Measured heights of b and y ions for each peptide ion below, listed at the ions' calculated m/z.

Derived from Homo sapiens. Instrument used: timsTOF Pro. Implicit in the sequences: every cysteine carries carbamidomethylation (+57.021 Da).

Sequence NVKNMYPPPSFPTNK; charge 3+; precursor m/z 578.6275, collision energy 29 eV
760.882,1.00 y13^2+; 574.293,0.52 y10^2+; 564.779,0.51 b10^2+; 521.263,0.30 b9^2+; 492.761,0.28 y9^2+; 790.409,0.28 y7; 606.325,0.22 y5; 395.708,0.14 y7^2+

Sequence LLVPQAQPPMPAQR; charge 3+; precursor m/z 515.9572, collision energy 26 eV
471.267,1.00 y4; 610.814,0.94 y11^2+; 326.244,0.73 b3; 398.710,0.61 y7^2+; 374.215,0.57 y3; 699.361,0.56 y6; 660.348,0.52 y12^2+; 227.175,0.52 b2; 750.451,0.48 b7; 622.392,0.48 b6
551.355,0.47 b5; 796.413,0.43 y7; 602.308,0.15 y5

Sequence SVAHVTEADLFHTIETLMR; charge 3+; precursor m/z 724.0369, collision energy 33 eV
724.362,1.00 b7; 1000.524,0.59 y8; 888.453,0.54 y15^2+; 595.320,0.51 b6; 258.145,0.49 b3; 649.334,0.46 y5; 838.919,0.43 y14^2+; 1375.704,0.43 y11; 494.272,0.42 b5; 992.501,0.41 y17^2+
688.356,0.39 y11^2+; 1023.511,0.39 b10; 761.388,0.37 b14^2+; 500.766,0.35 y8^2+; 723.874,0.33 y12^2+; 654.323,0.27 b12^2+; 395.204,0.27 b4; 520.291,0.27 y4; 762.418,0.27 y6; 1260.677,0.21 y10
1147.593,0.14 y9; 910.427,0.13 b9; 863.466,0.12 y7

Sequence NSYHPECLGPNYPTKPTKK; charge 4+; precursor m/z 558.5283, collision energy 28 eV
615.846,1.00 y11^2+; 799.504,0.50 y7; 529.722,0.45 b9^2+; 587.335,0.36 y10^2+; 365.146,0.34 b3; 865.451,0.31 y15^2+; 275.208,0.31 y2; 473.308,0.23 y4; 888.331,0.19 b7; 702.451,0.18 y6
672.388,0.17 y12^2+; 502.204,0.14 b4; 728.300,0.13 b6